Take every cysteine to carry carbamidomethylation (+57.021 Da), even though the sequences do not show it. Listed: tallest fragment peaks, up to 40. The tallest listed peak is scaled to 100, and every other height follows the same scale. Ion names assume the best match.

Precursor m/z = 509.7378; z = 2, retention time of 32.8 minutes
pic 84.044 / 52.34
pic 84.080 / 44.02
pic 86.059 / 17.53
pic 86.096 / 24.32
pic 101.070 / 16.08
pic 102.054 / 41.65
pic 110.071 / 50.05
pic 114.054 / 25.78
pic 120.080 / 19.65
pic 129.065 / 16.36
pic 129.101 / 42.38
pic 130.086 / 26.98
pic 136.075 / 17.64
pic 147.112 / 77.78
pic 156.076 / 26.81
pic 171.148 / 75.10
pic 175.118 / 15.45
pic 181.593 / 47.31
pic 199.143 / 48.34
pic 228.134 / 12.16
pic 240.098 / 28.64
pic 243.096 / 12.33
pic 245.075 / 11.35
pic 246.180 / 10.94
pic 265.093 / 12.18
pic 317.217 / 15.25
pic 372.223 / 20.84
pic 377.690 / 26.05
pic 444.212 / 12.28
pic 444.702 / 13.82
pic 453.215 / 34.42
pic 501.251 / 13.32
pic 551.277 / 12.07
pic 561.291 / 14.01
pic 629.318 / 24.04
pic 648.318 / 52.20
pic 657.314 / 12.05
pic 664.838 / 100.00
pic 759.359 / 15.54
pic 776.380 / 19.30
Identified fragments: 147.112 y1 +K, 246.180 y2 +V, 317.217 y3 +A, 561.291 y5 +DE, 648.318 y6 +S, 776.380 y7 +Q, 453.215 y8^2 +E, 114.054 b1 +[Acetyl]-A, 243.096 b2 +E, 129.101 y1-18, 130.086 y1-17, 444.212 y8-18^2, 444.702 y8-17^2, 86.059 a1, 84.044 Imm-E-18, 84.080 Imm-K-17, 101.070 Imm-Q, 102.054 Imm-E
Putative IDs:
1. [Acetyl]-AEQSDEAVK - 99%
Formula: C41H67N11O19
Theoretical neutral mass: 1017.4615 Da
Precursor mass error: -0.4 ppm
Share of listed intensity explained: 46%
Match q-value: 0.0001
Source protein: Cytochrome b5 (CYB5A, P00167)
Protein's organism: Homo sapiens

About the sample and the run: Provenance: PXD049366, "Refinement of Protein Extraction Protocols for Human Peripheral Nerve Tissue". Taxonomy: Homo sapiens. The digesting enzyme was trypsin. Instrument = Orbitrap Eclipse; fragmentation = HCD.